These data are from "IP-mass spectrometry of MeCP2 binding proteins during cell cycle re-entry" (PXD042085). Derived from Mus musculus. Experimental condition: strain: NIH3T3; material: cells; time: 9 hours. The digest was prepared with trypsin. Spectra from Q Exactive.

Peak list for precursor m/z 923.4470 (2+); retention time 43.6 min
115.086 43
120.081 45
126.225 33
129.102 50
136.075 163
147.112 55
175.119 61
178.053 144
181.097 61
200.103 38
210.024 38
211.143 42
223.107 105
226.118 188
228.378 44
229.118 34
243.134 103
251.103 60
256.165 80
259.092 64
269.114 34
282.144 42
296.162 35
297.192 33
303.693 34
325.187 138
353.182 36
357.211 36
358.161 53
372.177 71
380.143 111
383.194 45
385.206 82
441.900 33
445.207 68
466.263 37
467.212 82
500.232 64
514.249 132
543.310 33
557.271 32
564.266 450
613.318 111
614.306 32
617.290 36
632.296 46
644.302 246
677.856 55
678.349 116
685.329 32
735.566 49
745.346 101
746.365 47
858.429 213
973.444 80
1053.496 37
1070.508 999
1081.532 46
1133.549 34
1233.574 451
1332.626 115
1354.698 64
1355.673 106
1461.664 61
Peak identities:
m/z 175.119: y1 +R
m/z 644.302: y5
m/z 745.346: y6 +T
m/z 858.429: y7 +L
m/z 1070.508: y9 +PD
m/z 1233.574: y10 +Y
m/z 617.290: y10²⁺
m/z 1332.626: y11 +V
m/z 256.165: b3 +AAL
m/z 385.206: b4 +E
m/z 514.249: b5 +E
m/z 613.318: b6 +V
m/z 115.086: a2
m/z 357.211: a4
m/z 229.118: int EV
m/z 243.134: int LE
m/z 259.092: int EE
m/z 358.161: int EEV
m/z 372.177: int LEE
m/z 136.075: Y immonium
Proposed peptide: AALEEVYPDLTPEENR (confidence 99%)
PTMs: none | Chemical formula: C80H124N20O30 | Calculated monoisotopic mass: 1844.8792 Da | Share of listed intensity explained: 51% | Cleavages seen: 9 of 15 | Organism: Mus musculus | Order taken from the database: A1-L3, P8-D9, P12-N15